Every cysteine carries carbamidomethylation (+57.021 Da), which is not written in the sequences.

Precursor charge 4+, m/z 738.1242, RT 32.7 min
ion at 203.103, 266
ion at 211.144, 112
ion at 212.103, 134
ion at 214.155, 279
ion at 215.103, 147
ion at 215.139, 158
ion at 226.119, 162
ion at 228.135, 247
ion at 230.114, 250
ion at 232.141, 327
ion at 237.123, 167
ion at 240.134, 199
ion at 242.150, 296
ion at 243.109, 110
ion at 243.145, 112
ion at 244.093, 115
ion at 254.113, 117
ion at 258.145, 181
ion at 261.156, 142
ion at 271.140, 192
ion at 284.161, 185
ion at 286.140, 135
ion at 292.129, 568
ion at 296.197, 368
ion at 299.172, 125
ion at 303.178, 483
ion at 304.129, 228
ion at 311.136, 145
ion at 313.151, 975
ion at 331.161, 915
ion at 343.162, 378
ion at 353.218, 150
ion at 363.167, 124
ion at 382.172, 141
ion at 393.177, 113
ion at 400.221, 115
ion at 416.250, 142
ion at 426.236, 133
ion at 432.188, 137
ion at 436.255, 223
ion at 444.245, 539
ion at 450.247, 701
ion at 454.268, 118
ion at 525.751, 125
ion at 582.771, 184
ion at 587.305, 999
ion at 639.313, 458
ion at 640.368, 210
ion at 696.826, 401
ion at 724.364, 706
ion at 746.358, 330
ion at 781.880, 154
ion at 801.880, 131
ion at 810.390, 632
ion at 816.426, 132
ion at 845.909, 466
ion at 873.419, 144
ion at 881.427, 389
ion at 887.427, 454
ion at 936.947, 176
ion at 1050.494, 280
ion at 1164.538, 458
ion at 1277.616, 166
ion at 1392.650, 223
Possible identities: {"TTQLPVVGTYQAAGAVDINYYHHFAGR": "almost certain"}
Elemental formula: C134H197N37O39; Mass error: +3.6 ppm; Observed mass: 2948.468 Da; Order not fixed by the main ion series: P5-V6, V7-Q11, G26-R27
Identified fragments:
y_2 232.141
y_3 303.178
y_4 450.247
y_5 587.305
y_6 724.364
y_7 887.427
y_8 1050.494
y_8++ 525.751
y_9 1164.538
y_9++ 582.771
y_10 1277.616
y_10++ 639.313
y_11 1392.650
y_11++ 696.826
y_12++ 746.358
y_13++ 781.880
y_14++ 810.390
y_15++ 845.909
y_16++ 881.427
b_2 203.103
b_3 331.161
b_4 444.245
b_6 640.368
y_14-NH3++ 801.880
y_17-NH3++ 936.947
b_3-H2O 313.151
b_4-H2O 426.236
a_4 416.250
LP internal 211.144
TQ-H2O internal 212.103
QL-CO internal 214.155
VD internal 215.103
IN internal 228.135
TQ internal 230.114
VGT-H2O internal 240.134
QL internal 242.150
VGT internal 258.145
QAA internal 271.140
AVD internal 286.140
YQ internal 292.129
PVV internal 296.197
AGAV internal 299.172
DIN internal 343.162
PVVG internal 353.218
YQA internal 363.167
TYQ internal 393.177
PVVGT internal 454.268

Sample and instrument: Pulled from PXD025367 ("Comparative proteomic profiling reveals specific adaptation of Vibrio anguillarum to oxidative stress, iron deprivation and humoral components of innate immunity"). Origin (species): Vibrio anguillarum. Protein digestion was performed with trypsin. Precursors were fragmented using HCD; instrument: Q Exactive.